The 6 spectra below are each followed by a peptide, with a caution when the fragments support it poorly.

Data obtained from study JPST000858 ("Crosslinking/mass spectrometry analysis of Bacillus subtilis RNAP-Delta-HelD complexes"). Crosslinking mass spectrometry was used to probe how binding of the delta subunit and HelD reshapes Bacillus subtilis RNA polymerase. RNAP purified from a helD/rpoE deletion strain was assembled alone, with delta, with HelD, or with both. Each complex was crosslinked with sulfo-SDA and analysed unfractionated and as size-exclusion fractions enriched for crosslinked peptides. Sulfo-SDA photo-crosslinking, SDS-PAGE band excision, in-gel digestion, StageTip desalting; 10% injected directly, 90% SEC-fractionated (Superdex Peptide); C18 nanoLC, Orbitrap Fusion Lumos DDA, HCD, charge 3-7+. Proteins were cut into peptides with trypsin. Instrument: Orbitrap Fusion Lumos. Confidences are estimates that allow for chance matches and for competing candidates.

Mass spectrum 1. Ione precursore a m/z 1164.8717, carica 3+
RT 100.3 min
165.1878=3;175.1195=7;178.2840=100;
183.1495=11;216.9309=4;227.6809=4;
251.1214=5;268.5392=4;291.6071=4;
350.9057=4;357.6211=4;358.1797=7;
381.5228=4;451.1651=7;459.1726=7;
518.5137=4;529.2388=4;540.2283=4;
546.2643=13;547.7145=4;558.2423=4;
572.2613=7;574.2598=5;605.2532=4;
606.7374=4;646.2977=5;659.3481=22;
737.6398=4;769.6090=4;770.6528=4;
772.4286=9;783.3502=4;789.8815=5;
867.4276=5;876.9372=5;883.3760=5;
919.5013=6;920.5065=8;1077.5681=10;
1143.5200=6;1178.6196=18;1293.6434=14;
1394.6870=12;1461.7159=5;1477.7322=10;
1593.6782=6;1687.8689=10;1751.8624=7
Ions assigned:
ion	m/z
y6	659.3481
y12	1293.6434
y5	546.2643
y13	1394.6870
y14-CH4SO	1477.7322
y10	1077.5681
y16-CH4SO	1687.8689
y7	772.4286
y8 isotope	920.5065
PLM(ox) internal	358.1797
y1	175.1195
y16	1751.8624
FMGD internal	451.1651
y8	919.5013
y16-H2O^2	867.4276
y5-NH3	529.2388
Suggested sequence: ETGELKEQEVFMGDFPLM(ox)TESGTFIINGAER isolated at M+1
Est. probability: 65%
Lower-ranked matches: ETGELKEQEVFM(ox)GDFPLMTESGTFIINGAER isolated at M+1 (confidence 15%); ETGELKEQ(deam)EVFMGDFPLM(ox)TESGTFIINGAER (confidence 5%)

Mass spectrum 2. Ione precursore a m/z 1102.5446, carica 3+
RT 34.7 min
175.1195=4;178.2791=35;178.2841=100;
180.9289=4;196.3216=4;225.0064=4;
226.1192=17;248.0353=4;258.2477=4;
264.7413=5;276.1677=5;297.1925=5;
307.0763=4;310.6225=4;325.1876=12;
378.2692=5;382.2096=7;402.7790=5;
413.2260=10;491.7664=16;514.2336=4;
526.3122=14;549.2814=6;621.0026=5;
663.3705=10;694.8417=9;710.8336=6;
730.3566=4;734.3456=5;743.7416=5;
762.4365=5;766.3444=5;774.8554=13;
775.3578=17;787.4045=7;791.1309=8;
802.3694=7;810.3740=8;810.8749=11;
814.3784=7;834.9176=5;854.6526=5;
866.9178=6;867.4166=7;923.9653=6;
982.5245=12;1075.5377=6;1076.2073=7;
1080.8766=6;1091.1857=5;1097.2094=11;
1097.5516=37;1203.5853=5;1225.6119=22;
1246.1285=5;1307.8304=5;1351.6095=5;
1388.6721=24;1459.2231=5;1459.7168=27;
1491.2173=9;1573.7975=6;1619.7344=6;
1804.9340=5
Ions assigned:
ion	m/z
y9	1097.5516
y12	1459.7168
y11	1388.6721
y10	1225.6119
b15^2 isotope	775.3578
y8^2	491.7664
y4	526.3122
b15^2	774.8554
y8	982.5245
b16^2 isotope	810.8749
y3	413.2260
y5	663.3705
y11^2	694.8417
b16^2	810.3740
b17^2 isotope	867.4166
y9^2	549.2814
b17^2	866.9178
b16	1619.7344
y6	762.4365
y2	276.1677
b15-NH3^2	766.3444
y12^2	730.3566
y1	175.1195
Suggested sequence: EGAIGEGMVFKDANEALLAYQN(deam)GYVHLHTR isolated at M+1
Est. probability: 90%
PTMs: deamidation on N22
Matched intensity: 43%

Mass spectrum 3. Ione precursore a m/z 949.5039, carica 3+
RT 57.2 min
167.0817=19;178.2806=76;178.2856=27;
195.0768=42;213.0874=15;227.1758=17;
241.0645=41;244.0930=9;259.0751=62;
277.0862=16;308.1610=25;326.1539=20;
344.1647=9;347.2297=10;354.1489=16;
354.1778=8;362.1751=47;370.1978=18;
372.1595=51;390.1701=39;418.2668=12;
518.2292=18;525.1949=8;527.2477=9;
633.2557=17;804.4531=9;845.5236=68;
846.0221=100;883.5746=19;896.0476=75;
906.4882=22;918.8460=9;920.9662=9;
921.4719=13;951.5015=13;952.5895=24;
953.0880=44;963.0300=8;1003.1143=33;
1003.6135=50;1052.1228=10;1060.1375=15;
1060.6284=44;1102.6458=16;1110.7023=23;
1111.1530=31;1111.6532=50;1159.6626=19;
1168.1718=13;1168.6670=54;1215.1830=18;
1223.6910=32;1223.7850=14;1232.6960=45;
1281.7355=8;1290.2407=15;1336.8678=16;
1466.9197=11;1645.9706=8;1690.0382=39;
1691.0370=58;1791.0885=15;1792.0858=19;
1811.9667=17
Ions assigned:
ion	m/z
y15^2 isotope	846.0221
y16^2	896.0476
y15^2	845.5236
y15 isotope	1691.0370
y21^2	1168.6670
y20^2 isotope	1111.6532
y22^2	1232.6960
y17^2 isotope	953.0880
y19^2	1060.6284
y15	1690.0382
y22-H2O^2	1223.6910
y20^2	1111.1530
y17^2	952.5895
y10	1110.7023
y21-H2O^2	1159.6626
y16 isotope	1792.0858
y8	883.5746
y12	1336.8678
a3	354.1489
y20-NH3^2	1102.6458
y16	1791.0885
y11	1223.7850
y4	418.2668
y3	347.2297
y19-NH3^2	1052.1228
PQQ internal	354.1778
Suggested sequence: M(ox)SFQDTESITPQQLINIRPVIASIK isolated at M+1
Est. probability: 98%
PTMs: oxidation on M1
Matched intensity: 50%

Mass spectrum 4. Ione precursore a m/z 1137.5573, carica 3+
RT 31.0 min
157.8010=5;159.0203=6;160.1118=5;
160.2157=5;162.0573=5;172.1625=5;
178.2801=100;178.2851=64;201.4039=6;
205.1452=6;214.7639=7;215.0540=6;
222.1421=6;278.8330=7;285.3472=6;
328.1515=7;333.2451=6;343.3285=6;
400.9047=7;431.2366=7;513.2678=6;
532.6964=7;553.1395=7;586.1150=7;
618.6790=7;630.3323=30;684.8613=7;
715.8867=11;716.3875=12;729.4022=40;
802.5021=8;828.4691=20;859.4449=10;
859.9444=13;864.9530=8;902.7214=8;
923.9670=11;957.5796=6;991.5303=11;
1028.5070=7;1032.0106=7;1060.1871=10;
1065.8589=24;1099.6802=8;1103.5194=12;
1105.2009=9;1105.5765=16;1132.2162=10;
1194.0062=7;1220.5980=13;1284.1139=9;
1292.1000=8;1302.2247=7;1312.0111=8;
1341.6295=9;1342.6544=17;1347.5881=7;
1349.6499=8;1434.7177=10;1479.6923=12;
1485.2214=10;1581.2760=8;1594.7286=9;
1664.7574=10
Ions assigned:
ion	m/z
y7	729.4022
y6	630.3323
y29^3	1065.8589
y8	828.4691
y10	1105.5765
y11	1220.5980
y9	991.5303
y26^2	1434.7177
y27^2	1485.2214
y15	1664.7574
y23-NH3^2	1284.1139
y12	1349.6499
b16-NH3^2	864.9530
y4	431.2366
PET internal	328.1515
b13^2	684.8613
PETGK internal	513.2678
Suggested sequence: VDPETGKVTGRIDYLTADEEDNYVVAQANAR isolated at M+1
Est. probability: 90%
PTMs: none
Matched intensity: 31%

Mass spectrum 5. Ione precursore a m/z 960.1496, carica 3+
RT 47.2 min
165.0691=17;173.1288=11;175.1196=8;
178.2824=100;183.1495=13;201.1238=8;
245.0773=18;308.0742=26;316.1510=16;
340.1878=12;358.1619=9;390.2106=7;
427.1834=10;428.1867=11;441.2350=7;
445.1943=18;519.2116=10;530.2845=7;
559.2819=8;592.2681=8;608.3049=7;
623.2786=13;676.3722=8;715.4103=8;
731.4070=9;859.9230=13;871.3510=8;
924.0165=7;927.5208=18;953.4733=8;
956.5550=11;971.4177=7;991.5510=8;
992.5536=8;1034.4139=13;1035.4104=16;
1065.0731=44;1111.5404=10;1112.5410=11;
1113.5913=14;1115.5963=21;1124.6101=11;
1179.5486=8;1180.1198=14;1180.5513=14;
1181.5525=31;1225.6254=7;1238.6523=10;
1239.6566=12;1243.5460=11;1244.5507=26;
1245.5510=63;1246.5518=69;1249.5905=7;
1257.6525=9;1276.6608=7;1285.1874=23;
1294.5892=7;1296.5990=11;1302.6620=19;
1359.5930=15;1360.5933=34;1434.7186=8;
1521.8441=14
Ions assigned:
ion	m/z
y20^2	1065.0731
b2	308.0742
y24^2	1285.1874
y21^2	1115.5963
y22^2	1180.1198
y14	1521.8441
y11 isotope	1239.6566
y10	1124.6101
y11	1238.6523
y12^2	676.3722
y1	175.1196
precursor-H2O^3	953.4733
Suggested sequence: M(ox)C(cam)PIETPEGPNIGLINSLSSYAKVNR isolated at M+2
Est. probability: 90%
PTMs: oxidation on M1 and carbamidomethylation on C2
Matched intensity: 19%

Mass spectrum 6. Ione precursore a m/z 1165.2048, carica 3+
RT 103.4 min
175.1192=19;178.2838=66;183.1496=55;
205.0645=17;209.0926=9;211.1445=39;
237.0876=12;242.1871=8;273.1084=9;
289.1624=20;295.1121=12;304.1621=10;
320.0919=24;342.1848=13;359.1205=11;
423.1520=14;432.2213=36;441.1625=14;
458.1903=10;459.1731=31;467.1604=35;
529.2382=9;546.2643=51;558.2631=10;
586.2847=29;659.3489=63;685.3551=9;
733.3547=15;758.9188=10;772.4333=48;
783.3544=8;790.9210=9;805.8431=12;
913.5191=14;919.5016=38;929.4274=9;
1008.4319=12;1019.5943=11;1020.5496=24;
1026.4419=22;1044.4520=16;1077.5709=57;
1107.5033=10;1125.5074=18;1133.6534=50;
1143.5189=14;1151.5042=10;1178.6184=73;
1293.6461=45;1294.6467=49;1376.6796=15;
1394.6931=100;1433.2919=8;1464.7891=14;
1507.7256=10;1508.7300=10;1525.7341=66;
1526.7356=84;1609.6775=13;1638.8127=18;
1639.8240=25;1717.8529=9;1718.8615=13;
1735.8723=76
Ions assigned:
ion	m/z
y13	1394.6931
y14 isotope	1526.7356
y16	1735.8723
y14	1525.7341
y6	659.3489
y10	1077.5709
PL-CO internal	183.1496
y5	546.2643
y12 isotope	1294.6467
y7	772.4333
y12	1293.6461
PL internal	211.1445
y8	919.5016
y4	432.2213
FM(ox)GD internal	467.1604
y15 isotope	1639.8240
M(ox)GD internal	320.0919
y9	1020.5496
y1	175.1192
y15	1638.8127
M(ox)G internal	205.0645
y13-H2O	1376.6796
PLM internal	342.1848
y16-H2O isotope	1718.8615
FM(ox) internal	295.1121
y14-H2O isotope	1508.7300
y14-H2O	1507.7256
y2	304.1621
y5-NH3	529.2382
y16-H2O	1717.8529
LK internal	242.1871
Suggested sequence: ETGELKEQEVFM(ox)GDFPLMTESGTFIINGAER isolated at M+2
Est. probability: 85%
Lower-ranked matches: ETGELKEQ(deam)EVFM(ox)GDFPLMTESGTFIINGAER isolated at M+1 (confidence 15%)
A deamidated peptide is hard to tell from a heavier isotope of the unmodified one.
PTMs: oxidation on M12
Matched intensity: 65%